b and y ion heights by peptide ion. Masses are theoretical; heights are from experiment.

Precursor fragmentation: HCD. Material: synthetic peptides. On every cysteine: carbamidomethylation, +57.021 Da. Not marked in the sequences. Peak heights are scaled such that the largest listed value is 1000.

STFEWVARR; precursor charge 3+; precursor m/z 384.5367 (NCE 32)
• 175.119:640 <y1+>
• 189.087:160 <b2+>
• 251.166:60 <y4++>
• 331.220:20 <y2+>
• 344.206:460 <y5++>
• 402.257:110 <y3+>
• 408.727:540 <y6++>
• 482.262:1000 <y7++>
• 501.326:120 <y4+>
• 532.785:170 <y8++>
• 687.405:80 <y5+>
• 816.448:50 <y6+>

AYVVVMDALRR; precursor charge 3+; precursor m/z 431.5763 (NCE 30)
• 175.119:210 <y1+>
• 235.108:280 <b2+>
• 258.174:200 <y4++>
• 315.688:20 <y5++>
• 334.176:40 <b3+>
• 381.208:70 <y6++>
• 430.742:330 <y7++>
• 480.276:770 <y8++>
• 515.341:40 <y4+>
• 529.811:1000 <y9++>
• 611.342:140 <y10++>
• 630.368:40 <y5+>
• 761.409:50 <y6+>
• 860.477:30 <y7+>

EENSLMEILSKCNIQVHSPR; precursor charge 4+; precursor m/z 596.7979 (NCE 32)
• 175.119:156 <y1+>
• 248.635:111 <y4++>
• 259.092:222 <b2+>
• 272.172:156 <y2+>
• 359.204:333 <y3+>
• 442.563:111 <y11+++>
• 480.258:133 <y12+++>
• 496.263:578 <y4+>
• 517.952:244 <y13+++>
• 555.777:244 <y9++>
• 560.966:222 <y14+++>
• 595.331:467 <y5+>
• 604.647:755 <y15+++>
• 619.825:222 <y10++>
• 642.341:378 <y16+++>
• 663.341:911 <y11++>
• 671.352:178 <y17+++>
• 709.366:156 <y18+++>
• 719.883:1000 <y12++>
• 723.390:355 <y6+>
• 752.381:67 <y19+++>
• 776.425:645 <y13++>
• 836.474:67 <y7+>
• 840.946:556 <y14++>
• 906.466:489 <y15++>
• 950.517:111 <y8+>
• 1006.524:67 <y17++>
• 1110.547:156 <y9+>

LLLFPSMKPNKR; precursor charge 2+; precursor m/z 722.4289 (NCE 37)
• 175.119:370 <y1+>
• 227.175:1000 <b2+>
• 340.259:140 <b3+>
• 430.742:90 <y7++>
• 479.269:270 <y8++>
• 514.310:260 <y4+>
• 552.803:80 <y9++>
• 571.326:50 <b10++>
• 642.405:70 <y5+>
• 773.445:90 <y6+>
• 860.477:140 <y7+>
• 957.530:930 <y8+>
• 1104.598:170 <y9+>
• 1217.682:100 <y10+>

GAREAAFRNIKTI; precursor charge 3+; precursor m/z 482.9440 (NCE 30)
• 132.102:100 <y1+>
• 233.150:200 <y2+>
• 285.167:10 <b3+>
• 361.245:10 <y3+>
• 414.210:10 <b4+>
• 487.252:90 <b9++>
• 543.794:120 <b10++>
• 556.284:20 <b6+>
• 607.841:1000 <b11++>
• 658.365:80 <b12++>

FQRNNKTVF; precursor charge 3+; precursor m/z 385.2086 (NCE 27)
• 166.086:1000 <y1+>
• 216.621:20 <b3++>
• 265.155:110 <y2+>
• 273.643:20 <b4++>
• 276.134:50 <b2+>
• 330.664:10 <b5++>
• 366.202:10 <y3+>
• 394.712:140 <b6++>
• 432.235:30 <b3+>
• 439.746:210 <y7++>
• 445.236:560 <b7++>
• 494.297:30 <y4+>
• 494.770:310 <b8++>
• 503.775:510 <y8++>
• 546.278:40 <b4+>
• 660.321:90 <b5+>
• 788.416:110 <b6+>
• 889.464:20 <b7+>

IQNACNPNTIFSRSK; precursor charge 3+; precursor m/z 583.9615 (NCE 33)
• 147.113:190 <y1+>
• 234.145:40 <y2+>
• 242.150:560 <b2+>
• 312.677:30 <y5++>
• 356.193:120 <b3+>
• 369.219:60 <y6++>
• 390.246:60 <y3+>
• 419.743:20 <y7++>
• 427.230:90 <b4+>
• 476.764:30 <y8++>
• 477.278:270 <y4+>
• 525.291:360 <y9++>
• 582.312:140 <y10++>
• 587.261:40 <b5+>
• 624.346:1000 <y5+>
• 662.327:240 <y11++>
• 697.846:220 <y12++>
• 701.304:90 <b6+>
• 737.430:390 <y6+>
• 754.867:650 <y13++>
• 802.386:90 <b14++>
• 818.897:80 <y14++>
• 838.478:370 <y7+>
• 952.521:140 <y8+>
• 1049.574:740 <y9+>
• 1163.617:190 <y10+>
• 1323.647:70 <y11+>

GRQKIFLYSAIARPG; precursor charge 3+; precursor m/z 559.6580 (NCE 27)
• 173.092:410 <y2+>
• 257.161:51 <y5++>
• 292.187:51 <b5++>
• 329.193:51 <y3+>
• 336.195:51 <y7++>
• 365.722:154 <b6++>
• 400.230:359 <y4+>
• 422.264:359 <b7++>
• 470.283:77 <b4+>
• 474.269:51 <y9++>
• 503.795:333 <b8++>
• 513.314:461 <y5+>
• 547.311:154 <b9++>
• 547.803:77 <y10++>
• 582.830:179 <b10++>
• 583.367:205 <b5+>
• 584.352:487 <y6+>
• 639.372:26 <b11++>
• 671.383:1000 <y7+>
• 730.436:128 <b6+>
• 752.941:103 <b13++>
• 834.447:615 <y8+>
• 843.520:128 <b7+>
• 947.531:154 <y9+>
• 1006.583:51 <b8+>
• 1094.599:51 <y10+>